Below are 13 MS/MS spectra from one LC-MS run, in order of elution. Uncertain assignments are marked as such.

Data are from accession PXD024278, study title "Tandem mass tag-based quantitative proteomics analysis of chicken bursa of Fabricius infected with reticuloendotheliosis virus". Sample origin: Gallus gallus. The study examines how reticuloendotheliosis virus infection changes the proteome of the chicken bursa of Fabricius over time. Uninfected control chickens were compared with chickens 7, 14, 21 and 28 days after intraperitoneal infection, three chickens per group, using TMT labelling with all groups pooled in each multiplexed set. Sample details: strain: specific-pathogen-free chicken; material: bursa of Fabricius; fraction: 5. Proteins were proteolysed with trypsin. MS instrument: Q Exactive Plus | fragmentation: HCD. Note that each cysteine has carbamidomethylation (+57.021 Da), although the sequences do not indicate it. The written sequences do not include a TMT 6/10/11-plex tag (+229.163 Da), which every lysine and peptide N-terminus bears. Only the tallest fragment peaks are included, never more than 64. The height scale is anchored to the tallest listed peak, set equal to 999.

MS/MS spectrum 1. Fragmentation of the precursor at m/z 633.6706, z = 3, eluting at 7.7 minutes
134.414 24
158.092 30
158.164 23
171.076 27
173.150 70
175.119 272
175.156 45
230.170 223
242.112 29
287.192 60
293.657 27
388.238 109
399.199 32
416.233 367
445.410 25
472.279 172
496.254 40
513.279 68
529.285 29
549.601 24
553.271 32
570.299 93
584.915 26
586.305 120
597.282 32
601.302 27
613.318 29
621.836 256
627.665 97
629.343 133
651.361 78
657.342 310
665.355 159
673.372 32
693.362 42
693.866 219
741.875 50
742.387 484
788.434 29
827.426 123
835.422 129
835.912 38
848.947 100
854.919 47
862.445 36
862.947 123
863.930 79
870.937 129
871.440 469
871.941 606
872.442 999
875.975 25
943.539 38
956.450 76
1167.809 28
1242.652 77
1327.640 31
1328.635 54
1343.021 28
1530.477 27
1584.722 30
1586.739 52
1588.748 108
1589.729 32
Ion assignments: no ion series assigned
Peptide: no peptide assigned

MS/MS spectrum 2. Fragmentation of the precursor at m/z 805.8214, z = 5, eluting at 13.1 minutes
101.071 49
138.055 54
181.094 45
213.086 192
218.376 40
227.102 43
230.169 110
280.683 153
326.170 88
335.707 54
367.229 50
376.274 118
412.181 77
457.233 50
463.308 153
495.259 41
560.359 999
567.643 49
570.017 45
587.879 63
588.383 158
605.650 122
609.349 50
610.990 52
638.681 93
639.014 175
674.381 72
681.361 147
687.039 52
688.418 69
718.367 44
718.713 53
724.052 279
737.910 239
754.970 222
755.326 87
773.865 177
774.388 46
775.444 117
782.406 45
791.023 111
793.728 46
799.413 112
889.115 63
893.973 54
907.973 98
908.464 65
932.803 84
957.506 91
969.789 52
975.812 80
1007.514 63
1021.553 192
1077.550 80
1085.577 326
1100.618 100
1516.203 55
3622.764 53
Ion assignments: 376.27 is y1 +K, 463.31 is y2 +S, 560.36 is y3 +P, 280.68 is y3^2+, 688.42 is y4 +Q, 775.44 is y5 +S, 1100.62 is y8 +PDL, 367.23 is b1 +H, 609.35 is b3 +IE, 495.26 is b6^2+ +EHN, 737.91 is b8^2+ +KQ, 567.64 is b10^3+ +PE, 907.97 is b11^2+ +N, 605.65 is b11^3+, 957.51 is b12^2+ +V, 638.68 is b12^3+, 1021.55 is b13^2+ +Q, 681.36 is b13^3+, 1085.58 is b14^2+ +Q, 724.05 is b14^3+, 799.41 is b16^3+ +PE, 932.80 is b20^3+, 335.71 is y4-18^2+, 213.09 is PD internal, 227.10 is PE internal, 326.17 is PDL internal, 412.18 is QPEG internal, 101.07 is immonium Q, 230.17 is tag ion, 639.01 is b12^3+ M+1
Peptide: HIEEHNKQPENVQQPEGQTNQPDLSQPSK selected as M+1
P(correct): 0.98
PTMs: only the fixed ones
Backbone bonds with an ion: 17 of 28
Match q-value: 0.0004

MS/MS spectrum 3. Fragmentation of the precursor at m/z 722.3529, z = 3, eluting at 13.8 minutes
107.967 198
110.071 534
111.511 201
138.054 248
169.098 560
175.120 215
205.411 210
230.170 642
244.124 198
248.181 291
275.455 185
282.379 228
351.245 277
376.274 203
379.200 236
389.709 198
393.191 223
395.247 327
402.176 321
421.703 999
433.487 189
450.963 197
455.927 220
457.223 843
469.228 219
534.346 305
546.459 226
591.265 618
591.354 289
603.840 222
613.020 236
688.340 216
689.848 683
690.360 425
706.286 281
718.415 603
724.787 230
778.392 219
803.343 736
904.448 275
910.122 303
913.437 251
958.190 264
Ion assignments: no ion series assigned
Peptide: unassigned

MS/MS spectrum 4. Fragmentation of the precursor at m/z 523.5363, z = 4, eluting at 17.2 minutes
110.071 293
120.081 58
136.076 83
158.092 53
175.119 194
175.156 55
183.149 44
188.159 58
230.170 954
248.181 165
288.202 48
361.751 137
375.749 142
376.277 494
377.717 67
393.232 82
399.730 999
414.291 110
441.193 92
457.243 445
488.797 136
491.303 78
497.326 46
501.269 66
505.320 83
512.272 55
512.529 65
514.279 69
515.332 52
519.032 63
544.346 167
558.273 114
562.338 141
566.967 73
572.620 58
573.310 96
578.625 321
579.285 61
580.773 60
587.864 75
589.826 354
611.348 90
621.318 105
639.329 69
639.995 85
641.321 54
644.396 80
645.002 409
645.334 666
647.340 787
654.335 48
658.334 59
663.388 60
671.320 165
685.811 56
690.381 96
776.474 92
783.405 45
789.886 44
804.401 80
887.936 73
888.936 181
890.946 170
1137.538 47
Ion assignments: 376.28 is y1 +K, 491.30 is y2 +D, 562.34 is y3 +A, 663.39 is y4 +T, 776.47 is y5 +L, 457.24 is y6^2+ +D(na), 558.27 is y8^2+ +SD, 671.32 is y10^2+ +PE, 566.97 is y11^3+ +K, 393.23 is b1 +Y, 375.75 is b2^2+ +K, 488.80 is b4^2+ +PE, 589.83 is b6^2+ +SD, 658.33 is b7^2+ +D(na), 519.03 is precursor-18^4+, 136.08 is immonium Y, 230.17 is tag ion
Peptide: YKPESDDLTADK plus a sodium ion in place of a proton (+21.982 Da), site not determined
P(correct): 0.90

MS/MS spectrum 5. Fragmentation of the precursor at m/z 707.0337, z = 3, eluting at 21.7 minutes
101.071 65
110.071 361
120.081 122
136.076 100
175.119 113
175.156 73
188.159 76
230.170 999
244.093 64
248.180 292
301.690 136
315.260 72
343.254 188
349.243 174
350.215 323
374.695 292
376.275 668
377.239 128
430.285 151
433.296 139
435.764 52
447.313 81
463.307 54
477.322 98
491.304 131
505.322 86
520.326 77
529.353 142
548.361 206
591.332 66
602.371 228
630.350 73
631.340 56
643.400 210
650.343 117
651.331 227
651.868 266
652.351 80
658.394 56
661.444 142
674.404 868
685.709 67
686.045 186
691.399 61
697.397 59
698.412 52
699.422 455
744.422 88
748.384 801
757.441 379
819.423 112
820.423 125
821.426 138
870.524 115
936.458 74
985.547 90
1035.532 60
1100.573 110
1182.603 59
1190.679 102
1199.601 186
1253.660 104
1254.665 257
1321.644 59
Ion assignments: 376.28 is y1 +K, 491.30 is y2 +D, 651.33 is y3 +C, 748.38 is y4 +P, 374.70 is y4^2+, 819.42 is y5 +A, 343.25 is b1 +I, 430.29 is b2 +S, 529.35 is b3 +V, 643.40 is b4 +N, 757.44 is b5 +N, 870.52 is b6 +L, 985.55 is b7 +D, 1100.57 is b8 +D, 315.26 is a1, 101.07 is immonium Q, 230.17 is tag ion, 820.42 is y5 M+1
Peptide: ISVNNLDDQAAPCDK selected as M+1
P(correct): 0.99
PTMs: only the fixed ones
Backbone bonds with an ion: 13 of 14
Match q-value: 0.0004

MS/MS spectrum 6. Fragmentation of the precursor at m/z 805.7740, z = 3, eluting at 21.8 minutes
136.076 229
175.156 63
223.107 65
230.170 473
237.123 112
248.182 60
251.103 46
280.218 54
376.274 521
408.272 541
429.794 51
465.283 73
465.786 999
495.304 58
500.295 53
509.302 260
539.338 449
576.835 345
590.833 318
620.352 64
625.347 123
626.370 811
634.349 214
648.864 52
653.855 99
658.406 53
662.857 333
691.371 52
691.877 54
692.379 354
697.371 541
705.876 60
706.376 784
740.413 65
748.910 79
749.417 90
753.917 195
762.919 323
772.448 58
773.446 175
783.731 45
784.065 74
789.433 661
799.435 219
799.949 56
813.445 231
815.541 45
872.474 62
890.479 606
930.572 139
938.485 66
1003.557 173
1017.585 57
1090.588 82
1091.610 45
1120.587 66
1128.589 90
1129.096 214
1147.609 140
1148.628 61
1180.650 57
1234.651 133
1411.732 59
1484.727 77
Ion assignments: 376.27 is y1 +K, 539.34 is y2 +Y, 626.37 is y3 +S, 789.43 is y4 +Y, 890.48 is y5 +T, 1003.56 is y6 +L, 1090.59 is y7 +S, 1147.61 is y8 +G, 1234.65 is y9 +S, 1484.73 is y11 +SY, 815.54 is b3 +KLD, 408.27 is b3^2+, 930.57 is b4 +D, 465.79 is b4^2+, 1017.59 is b5 +S, 509.30 is b5^2+, 1180.65 is b6 +Y, 590.83 is b6^2+, 634.35 is b7^2+ +S, 662.86 is b8^2+ +G, 1411.73 is b9 +S, 706.38 is b9^2+, 762.92 is b10^2+ +L, 813.45 is b11^2+ +T, 938.49 is b13^2+ +YS, 872.47 is y5-18, 500.30 is b5-18^2+, 625.35 is b7-18^2+, 653.86 is b8-18^2+, 697.37 is b9-18^2+, 753.92 is b10-18^2+, 799.44 is precursor-18^3+, 223.11 is SY-28 internal, 251.10 is SY internal, 136.08 is immonium Y, 230.17 is tag ion
Peptide: KLDDSYSGSLTYSYK selected as M+1
P(correct): 0.99
PTMs: only the fixed ones
Backbone bonds with an ion: 12 of 14
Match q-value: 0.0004

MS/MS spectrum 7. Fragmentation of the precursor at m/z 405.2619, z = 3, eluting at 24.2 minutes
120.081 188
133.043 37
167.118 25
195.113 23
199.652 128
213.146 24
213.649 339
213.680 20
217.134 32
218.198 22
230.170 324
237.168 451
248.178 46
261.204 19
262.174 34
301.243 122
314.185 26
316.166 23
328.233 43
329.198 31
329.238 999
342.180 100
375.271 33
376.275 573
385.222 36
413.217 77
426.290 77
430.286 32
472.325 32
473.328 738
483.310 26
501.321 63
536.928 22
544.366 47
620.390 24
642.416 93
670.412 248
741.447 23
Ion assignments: 376.28 is y1 +K, 473.33 is y2 +P, 237.17 is y2^2+, 329.24 is b1 +V, 430.29 is b2 +T, 301.24 is a1, 167.12 is PP-28 internal, 195.11 is PP internal, 230.17 is tag ion
Peptide: VTVNPPK selected as M+1
P(correct): 0.45

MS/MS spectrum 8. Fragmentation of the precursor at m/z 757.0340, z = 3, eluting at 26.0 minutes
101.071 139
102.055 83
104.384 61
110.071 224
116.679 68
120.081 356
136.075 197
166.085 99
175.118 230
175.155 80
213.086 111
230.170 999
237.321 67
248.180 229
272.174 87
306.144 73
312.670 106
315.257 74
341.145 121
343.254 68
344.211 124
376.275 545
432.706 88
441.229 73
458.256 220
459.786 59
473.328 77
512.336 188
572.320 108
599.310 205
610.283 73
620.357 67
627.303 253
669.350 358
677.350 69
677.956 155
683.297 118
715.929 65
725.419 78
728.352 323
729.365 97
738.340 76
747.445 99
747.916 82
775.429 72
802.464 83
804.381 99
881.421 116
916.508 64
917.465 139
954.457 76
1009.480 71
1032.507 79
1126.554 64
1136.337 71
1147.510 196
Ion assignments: 175.12 is y1 +R, 272.17 is y2 +P, 804.38 is y7, 917.47 is y8 +I, 1032.51 is y9 +D, 1147.51 is y10 +N(deam), 344.21 is b1 +N, 458.26 is b2 +N, 669.35 is b4 +PN, 881.42 is b6 +PD, 1009.48 is b7 +Q, 954.46 is y17-18^2+, 441.23 is b2-17, 341.15 is PDQ internal, 101.07 is immonium Q, 230.17 is tag ion
Peptide: NNPNPDQLN(deam)DIACLGMPR
P(correct): 0.90
PTMs: deamidation on N9
Backbone bonds with an ion: 11 of 17

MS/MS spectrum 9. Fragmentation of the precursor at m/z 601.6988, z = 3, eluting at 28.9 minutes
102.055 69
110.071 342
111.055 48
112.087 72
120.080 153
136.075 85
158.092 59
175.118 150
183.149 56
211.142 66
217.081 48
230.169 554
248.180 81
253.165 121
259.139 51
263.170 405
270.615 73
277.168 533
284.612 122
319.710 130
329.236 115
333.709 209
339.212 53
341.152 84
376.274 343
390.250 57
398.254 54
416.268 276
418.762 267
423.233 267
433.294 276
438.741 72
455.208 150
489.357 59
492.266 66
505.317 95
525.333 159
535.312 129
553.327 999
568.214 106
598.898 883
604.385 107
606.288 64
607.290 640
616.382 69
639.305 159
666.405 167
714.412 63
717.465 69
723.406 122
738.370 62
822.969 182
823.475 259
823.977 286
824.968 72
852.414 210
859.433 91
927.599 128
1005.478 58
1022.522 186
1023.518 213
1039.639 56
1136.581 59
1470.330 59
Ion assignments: 376.27 is y1 +K, 505.32 is y2 +E, 253.17 is y2^2+, 604.39 is y3 +V, 717.47 is y4 +I, 927.60 is y6 +PL, 598.90 is y8^2+ +LR, 492.27 is b2 +FD, 607.29 is b3 +N(deam), 438.74 is b5^2+ +LR, 714.41 is b10^2+, 102.06 is immonium E, 112.09 is immonium R-17, 120.08 is immonium F, 230.17 is tag ion
Peptide: FDN(deam)LRPLIVEK
P(correct): 0.99
PTMs: deamidation on N3
Backbone bonds with an ion: 7 of 10
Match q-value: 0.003

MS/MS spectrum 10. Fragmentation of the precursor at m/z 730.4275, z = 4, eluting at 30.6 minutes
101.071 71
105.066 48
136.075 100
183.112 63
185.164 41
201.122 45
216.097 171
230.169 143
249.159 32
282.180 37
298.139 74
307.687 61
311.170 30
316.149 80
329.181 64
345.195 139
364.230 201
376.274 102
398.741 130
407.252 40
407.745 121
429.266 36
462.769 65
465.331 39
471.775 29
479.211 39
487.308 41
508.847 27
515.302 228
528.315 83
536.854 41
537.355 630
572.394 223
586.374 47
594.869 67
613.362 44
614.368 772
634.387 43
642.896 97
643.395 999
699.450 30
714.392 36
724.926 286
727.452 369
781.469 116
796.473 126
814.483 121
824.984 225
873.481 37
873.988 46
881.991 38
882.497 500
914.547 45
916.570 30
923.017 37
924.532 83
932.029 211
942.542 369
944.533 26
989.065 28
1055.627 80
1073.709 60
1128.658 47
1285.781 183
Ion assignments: no ion series assigned
Peptide: not identified

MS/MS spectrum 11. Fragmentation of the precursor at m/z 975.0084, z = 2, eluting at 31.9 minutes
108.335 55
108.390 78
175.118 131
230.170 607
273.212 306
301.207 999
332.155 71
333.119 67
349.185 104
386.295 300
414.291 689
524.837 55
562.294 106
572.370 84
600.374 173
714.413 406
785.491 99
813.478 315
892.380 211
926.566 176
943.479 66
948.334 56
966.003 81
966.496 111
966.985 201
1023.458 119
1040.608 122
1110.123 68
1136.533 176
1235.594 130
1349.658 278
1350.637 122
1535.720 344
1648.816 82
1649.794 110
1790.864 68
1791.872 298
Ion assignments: 175.12 is y1 +R, 349.19 is y3 +SS, 562.29 is y5 +NV, 1023.46 is y8 +NW(diox)E, 1136.53 is y9 +I, 1235.59 is y10 +V, 1349.66 is y11 +N, 1535.72 is y12 +W, 1648.82 is y13 +I, 301.21 is b1 +A, 414.29 is b2 +I, 600.37 is b3 +W, 714.41 is b4 +N, 813.48 is b5 +V, 926.57 is b6 +I, 1040.61 is b7 +N, 332.16 is y3-17, 892.38 is y7-17, 273.21 is a1, 386.30 is a2, 572.37 is a3, 785.49 is a5, 966.00 is precursor-18^2+, 966.50 is precursor-17^2+, 333.12 is NW(diox) internal, 230.17 is tag ion
Peptide: AIWNVINW(diox)ENVSSR
P(correct): 0.90
PTMs: dioxidation on W8
Backbone bonds with an ion: 10 of 13
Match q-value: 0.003

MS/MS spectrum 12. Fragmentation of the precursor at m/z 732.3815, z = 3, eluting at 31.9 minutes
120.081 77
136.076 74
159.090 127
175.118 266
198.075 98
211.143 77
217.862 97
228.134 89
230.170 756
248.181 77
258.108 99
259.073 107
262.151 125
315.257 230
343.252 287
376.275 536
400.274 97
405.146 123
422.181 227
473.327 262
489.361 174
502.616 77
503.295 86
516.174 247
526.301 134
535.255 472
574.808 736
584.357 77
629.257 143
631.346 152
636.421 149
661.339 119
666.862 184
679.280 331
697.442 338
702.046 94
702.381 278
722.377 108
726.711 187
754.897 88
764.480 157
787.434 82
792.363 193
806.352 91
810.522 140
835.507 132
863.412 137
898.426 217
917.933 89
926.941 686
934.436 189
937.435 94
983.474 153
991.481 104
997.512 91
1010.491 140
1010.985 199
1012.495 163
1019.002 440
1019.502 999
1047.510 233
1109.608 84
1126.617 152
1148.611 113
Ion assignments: 175.12 is y1 +R, 262.15 is y2 +S, 422.18 is y3 +C, 679.28 is y6 +GAE, 792.36 is y7 +L, 934.44 is y9 +AA, 1047.51 is y10 +L, 898.43 is y17^2+, 926.94 is y18^2+ +G, 343.25 is b1 +I, 400.27 is b2 +G, 584.36 is b4 +PS, 697.44 is b5 +I, 810.52 is b6 +L, 1148.61 is b9 +NSD(na), 917.93 is y18-18^2+, 315.26 is a1, 258.11 is GAE internal, 230.17 is tag ion
Peptide: IGPSILNSDLAALGAECSR with a sodium ion in place of a proton (+21.982 Da) (unlocalised)
P(correct): 0.90

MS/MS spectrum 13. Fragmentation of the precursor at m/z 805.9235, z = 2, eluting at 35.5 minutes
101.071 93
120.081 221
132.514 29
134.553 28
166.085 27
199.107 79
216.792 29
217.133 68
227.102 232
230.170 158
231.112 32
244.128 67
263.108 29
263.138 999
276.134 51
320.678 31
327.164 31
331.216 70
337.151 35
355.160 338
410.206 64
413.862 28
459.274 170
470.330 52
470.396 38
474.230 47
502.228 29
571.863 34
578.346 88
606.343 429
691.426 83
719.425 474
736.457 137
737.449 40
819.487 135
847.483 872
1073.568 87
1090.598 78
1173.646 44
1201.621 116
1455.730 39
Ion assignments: 166.09 is y1 +F, 263.14 is y2 +P, 410.21 is y3 +F, 331.22 is b1 +T, 459.27 is b2 +Q, 606.34 is b3 +F, 719.43 is b4 +L, 847.48 is b5 +Q, 1073.57 is b7 +PE, 578.35 is a3, 691.43 is a4, 819.49 is a5, 199.11 is PE-28 internal, 227.10 is PE internal, 276.13 is QF internal, 337.15 is QPE-18 internal, 355.16 is QPE internal, 502.23 is PEQF internal, 101.07 is immonium Q, 120.08 is immonium F, 230.17 is tag ion
Peptide: TQFLQPEQFPF
P(correct): 0.99
PTMs: only the fixed ones
Backbone bonds with an ion: 9 of 10
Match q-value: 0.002
Peptide ends: one end was not made by the enzyme